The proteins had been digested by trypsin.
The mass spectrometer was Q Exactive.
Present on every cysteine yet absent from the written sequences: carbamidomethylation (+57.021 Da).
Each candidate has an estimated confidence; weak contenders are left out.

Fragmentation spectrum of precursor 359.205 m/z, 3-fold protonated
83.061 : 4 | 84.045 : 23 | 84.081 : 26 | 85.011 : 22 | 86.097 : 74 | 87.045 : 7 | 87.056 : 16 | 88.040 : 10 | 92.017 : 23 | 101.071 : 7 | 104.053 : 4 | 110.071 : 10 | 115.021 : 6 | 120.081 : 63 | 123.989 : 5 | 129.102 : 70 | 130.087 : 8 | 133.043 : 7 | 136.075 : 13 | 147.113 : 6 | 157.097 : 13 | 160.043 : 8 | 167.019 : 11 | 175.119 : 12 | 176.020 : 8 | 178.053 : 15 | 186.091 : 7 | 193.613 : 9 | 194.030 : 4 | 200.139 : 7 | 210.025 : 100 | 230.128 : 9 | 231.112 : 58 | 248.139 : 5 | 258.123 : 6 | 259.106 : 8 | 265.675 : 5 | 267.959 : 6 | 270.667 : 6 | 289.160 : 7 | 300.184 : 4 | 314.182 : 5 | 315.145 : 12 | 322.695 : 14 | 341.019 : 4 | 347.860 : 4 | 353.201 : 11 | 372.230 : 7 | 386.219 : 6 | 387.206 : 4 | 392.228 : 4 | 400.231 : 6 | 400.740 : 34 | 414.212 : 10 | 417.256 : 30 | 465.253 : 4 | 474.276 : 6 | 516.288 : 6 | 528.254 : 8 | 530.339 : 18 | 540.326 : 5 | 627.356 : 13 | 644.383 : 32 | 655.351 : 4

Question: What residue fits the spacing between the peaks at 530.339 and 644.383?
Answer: They sit 114.044 apart, and that matches asparagine (N) (residue mass 114.043).

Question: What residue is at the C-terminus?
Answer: Lysine, i.e. K.

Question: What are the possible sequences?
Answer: QFGVNLNRK
ID confidence: 99%

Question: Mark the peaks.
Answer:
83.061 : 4 [?] | 84.045 : 23 [imm(Q-17)] | 84.081 : 26 [imm(K-17)] | 85.011 : 22 [?] | 86.097 : 74 [imm(L/I)] | 87.045 : 7 [?] | 87.056 : 16 [imm(N)] | 88.040 : 10 [?] | 92.017 : 23 [?] | 101.071 : 7 [a1] | 104.053 : 4 [?] | 110.071 : 10 [?] | 115.021 : 6 [?] | 120.081 : 63 [imm(F)] | 123.989 : 5 [?] | 129.102 : 70 [y1-18] | 130.087 : 8 [y1-17] | 133.043 : 7 [?] | 136.075 : 13 [?] | 147.113 : 6 [y1] | 157.097 : 13 [internal GV] | 160.043 : 8 [?] | 167.019 : 11 [?] | 175.119 : 12 [?] | 176.020 : 8 [?] | 178.053 : 15 [?] | 186.091 : 7 [?] | 193.613 : 9 [?] | 194.030 : 4 [?] | 200.139 : 7 [?] | 210.025 : 100 [?] | 230.128 : 9 [?] | 231.112 : 58 [?] | 248.139 : 5 [a2] | 258.123 : 6 [b2-18] | 259.106 : 8 [b2-17] | 265.675 : 5 [y4^2+] | 267.959 : 6 [?] | 270.667 : 6 [?] | 289.160 : 7 [?] | 300.184 : 4 [?] | 314.182 : 5 [y5-17^2+] | 315.145 : 12 [b3-18] | 322.695 : 14 [y5^2+] | 341.019 : 4 [?] | 347.860 : 4 [?] | 353.201 : 11 [p-18^3+] | 372.230 : 7 [y6^2+] | 386.219 : 6 [?] | 387.206 : 4 [?] | 392.228 : 4 [y7-17^2+] | 400.231 : 6 [y3-17] | 400.740 : 34 [y7^2+] | 414.212 : 10 [b4-18] | 417.256 : 30 [y3] | 465.253 : 4 [b8^2+] | 474.276 : 6 [y8^2+] | 516.288 : 6 [?] | 528.254 : 8 [b5-18] | 530.339 : 18 [y4] | 540.326 : 5 [?] | 627.356 : 13 [y5-17] | 644.383 : 32 [y5] | 655.351 : 4 [?]

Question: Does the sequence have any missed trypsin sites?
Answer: Missed cleavage count: 1; located after R8.

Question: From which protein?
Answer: Small ribosomal subunit protein uS17 (RpS11, Q0E9B6), residues 12 to 20.